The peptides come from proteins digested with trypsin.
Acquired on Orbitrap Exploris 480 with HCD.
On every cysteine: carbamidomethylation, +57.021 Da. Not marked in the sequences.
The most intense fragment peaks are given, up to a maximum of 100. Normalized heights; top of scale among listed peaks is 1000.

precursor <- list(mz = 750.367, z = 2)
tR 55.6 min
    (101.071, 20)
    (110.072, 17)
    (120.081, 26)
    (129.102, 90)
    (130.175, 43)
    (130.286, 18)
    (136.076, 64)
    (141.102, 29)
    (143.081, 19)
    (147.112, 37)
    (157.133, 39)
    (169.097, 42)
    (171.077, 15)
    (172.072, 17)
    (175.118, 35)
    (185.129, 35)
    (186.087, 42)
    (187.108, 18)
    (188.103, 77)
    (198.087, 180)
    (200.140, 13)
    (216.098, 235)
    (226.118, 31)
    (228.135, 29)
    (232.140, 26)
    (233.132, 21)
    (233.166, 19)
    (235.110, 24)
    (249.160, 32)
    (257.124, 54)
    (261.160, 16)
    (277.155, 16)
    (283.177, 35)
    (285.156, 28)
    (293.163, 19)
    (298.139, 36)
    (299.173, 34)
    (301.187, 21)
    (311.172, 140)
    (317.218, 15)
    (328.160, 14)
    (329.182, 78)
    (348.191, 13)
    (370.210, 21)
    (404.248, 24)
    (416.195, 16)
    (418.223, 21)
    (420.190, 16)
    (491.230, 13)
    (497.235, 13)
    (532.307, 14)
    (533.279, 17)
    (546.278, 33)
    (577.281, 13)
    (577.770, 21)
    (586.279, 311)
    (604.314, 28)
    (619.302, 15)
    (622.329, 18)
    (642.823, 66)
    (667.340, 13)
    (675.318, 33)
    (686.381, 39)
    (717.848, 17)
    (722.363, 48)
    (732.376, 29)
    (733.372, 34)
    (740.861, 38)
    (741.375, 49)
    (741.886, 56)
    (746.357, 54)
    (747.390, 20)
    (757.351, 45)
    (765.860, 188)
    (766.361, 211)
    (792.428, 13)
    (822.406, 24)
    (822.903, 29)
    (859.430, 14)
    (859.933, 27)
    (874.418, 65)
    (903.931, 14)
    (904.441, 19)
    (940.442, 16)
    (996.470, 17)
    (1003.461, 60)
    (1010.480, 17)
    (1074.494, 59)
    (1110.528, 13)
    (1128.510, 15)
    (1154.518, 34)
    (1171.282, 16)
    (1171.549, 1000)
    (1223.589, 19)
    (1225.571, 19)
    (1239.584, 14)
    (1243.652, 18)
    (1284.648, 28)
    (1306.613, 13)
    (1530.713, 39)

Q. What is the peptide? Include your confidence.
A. NTIPAEQAEQWGR
P(correct): 0.99

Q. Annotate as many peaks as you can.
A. 101.071 = imm Q, 141.102 = int PA-CO, 169.097 = int PA, 175.118 = y1+, 188.103 = a2+, 198.087 = b2-H2O+, 216.098 = b2+, 232.140 = y2+, 298.139 = int PAE, 301.187 = a3+, 311.172 = b3-H2O+, 329.182 = b3+, 418.223 = y3+, 497.235 = int PAEQA, 546.278 = y4+, 577.281 = y10-H2O++, 577.770 = y10-NH3++, 586.279 = y10++, 642.823 = y11++, 675.318 = y5+, 746.357 = y6+, 874.418 = y7+, 1003.461 = y8+, 1074.494 = y9+, 1154.518 = y10-NH3+, 1171.549 = y10+, 1284.648 = y11+

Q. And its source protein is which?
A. C-type cytochrome biogenesis protein CcsB (ccsB, A0A3E4KS90, Bacteroides intestinalis), residues 273 to 285 (not unique: other genes encoding it, 2).

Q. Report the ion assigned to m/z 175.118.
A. For m/z 175.118, the assignment is y1+: the last residue (R), charge 1+.

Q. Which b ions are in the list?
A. b2 and b3.